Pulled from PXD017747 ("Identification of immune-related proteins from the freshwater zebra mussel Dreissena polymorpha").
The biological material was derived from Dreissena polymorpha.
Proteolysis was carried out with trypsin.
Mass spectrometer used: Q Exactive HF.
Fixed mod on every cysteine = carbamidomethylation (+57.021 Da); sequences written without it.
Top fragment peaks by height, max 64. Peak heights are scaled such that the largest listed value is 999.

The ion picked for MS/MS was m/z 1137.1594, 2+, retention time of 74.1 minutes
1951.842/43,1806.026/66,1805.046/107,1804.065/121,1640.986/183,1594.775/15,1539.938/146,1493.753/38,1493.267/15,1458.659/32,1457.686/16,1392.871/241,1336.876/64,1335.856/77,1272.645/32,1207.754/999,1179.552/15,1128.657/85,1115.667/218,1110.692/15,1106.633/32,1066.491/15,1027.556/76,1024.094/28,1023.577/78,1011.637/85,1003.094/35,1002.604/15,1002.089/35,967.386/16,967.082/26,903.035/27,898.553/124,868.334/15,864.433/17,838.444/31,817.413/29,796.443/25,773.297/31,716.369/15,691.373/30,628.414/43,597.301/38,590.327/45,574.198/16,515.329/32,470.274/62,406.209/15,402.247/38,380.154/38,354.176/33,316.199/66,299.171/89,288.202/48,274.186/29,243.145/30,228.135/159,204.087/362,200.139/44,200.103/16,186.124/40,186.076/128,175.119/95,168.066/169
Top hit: VQAK[+43.0058]YTFGKPVIGNVLLQVR (strong)
Molecular formula: C105H173N29O27
Theoretical neutral mass: 2272.3056 Da
Matched intensity: 58%
Backbone bonds with an ion: 16 of 19
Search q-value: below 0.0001
From protein: Uncharacterized protein (DPMN_108715, A0A9D4K9F4)
Location: 289-308
Taxon: Dreissena polymorpha
Fragment assignments:
175.119,y1+
186.124,internal GK
200.103,internal QA
200.139,a2+
228.135,b2+
243.145,internal AK[+43.0058]
274.186,y2+
299.171,b3+
402.247,y3+
406.209,internal AK[+43.0058]Y
470.274,b4+
515.329,y4+
628.414,y5+
716.369,b6-H2O+
864.433,b7-NH3+
898.553,y8+
1011.637,y9+
1023.577,y18++
1110.692,y10+
1128.657,precursor-NH3++
1207.754,y11+
1335.856,y12+
1392.871,y13+
1539.938,y14+
1640.986,y15+
1804.065,y16+